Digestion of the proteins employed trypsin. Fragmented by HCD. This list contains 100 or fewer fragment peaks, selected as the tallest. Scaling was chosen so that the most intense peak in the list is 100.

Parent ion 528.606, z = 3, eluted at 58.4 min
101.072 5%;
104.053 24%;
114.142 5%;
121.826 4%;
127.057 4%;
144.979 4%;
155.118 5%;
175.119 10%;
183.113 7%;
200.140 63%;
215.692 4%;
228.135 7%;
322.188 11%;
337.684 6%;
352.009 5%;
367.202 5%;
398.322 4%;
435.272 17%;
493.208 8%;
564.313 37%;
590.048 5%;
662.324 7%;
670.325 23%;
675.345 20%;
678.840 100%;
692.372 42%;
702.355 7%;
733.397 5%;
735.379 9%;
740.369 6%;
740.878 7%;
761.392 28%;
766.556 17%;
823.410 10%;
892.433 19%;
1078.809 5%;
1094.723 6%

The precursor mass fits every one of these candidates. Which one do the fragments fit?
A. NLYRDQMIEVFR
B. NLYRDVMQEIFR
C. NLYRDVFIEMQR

Answer: B
b and y ions matched: 6 for A, 12 for B and 7 for C.

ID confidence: confident
Peak assignments:
101.072  imm Q
104.053  imm M
175.119  y1
200.140  a2
228.135  b2
322.188  y2
337.684  y5-H2O(2+)
435.272  y3
564.313  y4
662.324  b5
670.325  y10-NH3(2+)
675.345  y5-NH3
678.840  y10(2+)
692.372  y5
733.397  a6
735.379  y11(2+)
761.392  b6
823.410  y6
892.433  b7